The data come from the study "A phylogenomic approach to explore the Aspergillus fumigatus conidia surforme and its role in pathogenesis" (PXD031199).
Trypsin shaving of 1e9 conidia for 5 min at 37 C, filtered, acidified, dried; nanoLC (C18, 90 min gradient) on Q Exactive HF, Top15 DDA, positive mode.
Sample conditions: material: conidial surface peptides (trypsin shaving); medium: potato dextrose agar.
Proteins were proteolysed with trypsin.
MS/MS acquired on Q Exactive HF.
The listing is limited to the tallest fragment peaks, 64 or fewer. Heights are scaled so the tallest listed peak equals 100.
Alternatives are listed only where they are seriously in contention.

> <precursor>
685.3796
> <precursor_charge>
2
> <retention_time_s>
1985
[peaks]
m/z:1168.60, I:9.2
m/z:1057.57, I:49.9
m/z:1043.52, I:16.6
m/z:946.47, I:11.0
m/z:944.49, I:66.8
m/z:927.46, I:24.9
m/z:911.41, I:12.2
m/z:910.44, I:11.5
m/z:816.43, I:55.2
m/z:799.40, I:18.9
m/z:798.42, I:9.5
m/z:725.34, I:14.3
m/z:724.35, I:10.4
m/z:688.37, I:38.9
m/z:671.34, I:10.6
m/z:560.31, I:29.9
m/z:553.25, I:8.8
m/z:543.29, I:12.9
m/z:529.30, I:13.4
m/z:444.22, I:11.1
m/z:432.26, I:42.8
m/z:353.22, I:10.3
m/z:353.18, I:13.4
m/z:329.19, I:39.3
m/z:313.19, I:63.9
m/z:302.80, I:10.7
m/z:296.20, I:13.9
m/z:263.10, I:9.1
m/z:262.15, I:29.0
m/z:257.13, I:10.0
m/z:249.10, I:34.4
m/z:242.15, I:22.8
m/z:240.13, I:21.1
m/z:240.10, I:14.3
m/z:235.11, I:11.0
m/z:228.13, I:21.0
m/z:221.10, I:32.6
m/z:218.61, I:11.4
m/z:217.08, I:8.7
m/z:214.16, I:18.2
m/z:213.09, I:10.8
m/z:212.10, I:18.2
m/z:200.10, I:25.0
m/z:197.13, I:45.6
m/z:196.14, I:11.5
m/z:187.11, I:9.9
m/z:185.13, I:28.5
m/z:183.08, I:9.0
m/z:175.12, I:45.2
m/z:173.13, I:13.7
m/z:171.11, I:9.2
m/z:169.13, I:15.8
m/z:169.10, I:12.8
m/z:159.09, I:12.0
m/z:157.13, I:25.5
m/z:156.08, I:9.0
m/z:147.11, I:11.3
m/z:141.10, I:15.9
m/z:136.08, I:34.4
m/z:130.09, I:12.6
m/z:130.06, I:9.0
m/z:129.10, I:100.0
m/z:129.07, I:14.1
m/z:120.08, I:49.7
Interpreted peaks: y8+ = 944.49, b3+ = 313.19, y7+ = 816.43, y9+ = 1057.57, y1+ = 175.12, y4+ = 432.26, y6+ = 688.37, y5+ = 560.31, y2+ = 262.15, b2+ = 185.13, a2+ = 157.13, AQ internal = 200.10, y8-NH3+ = 927.46, QL internal = 242.15, y7-NH3+ = 799.40, QL-CO internal = 214.16, y5-NH3+ = 543.29, y6-NH3+ = 671.34, QQ internal = 257.13, y7-H2O+ = 798.42, y10-NH3+ = 1168.60, GI internal = 171.11
Shortlist:
- LAQLQQQQGISR	99%
Modified residues: none | Elemental formula: C57H100N20O19 | Precursor error: -2.0 ppm | Intensity explained: 45% | Backbone bonds with an ion: 9 of 11 | Observed mass: 1368.745 Da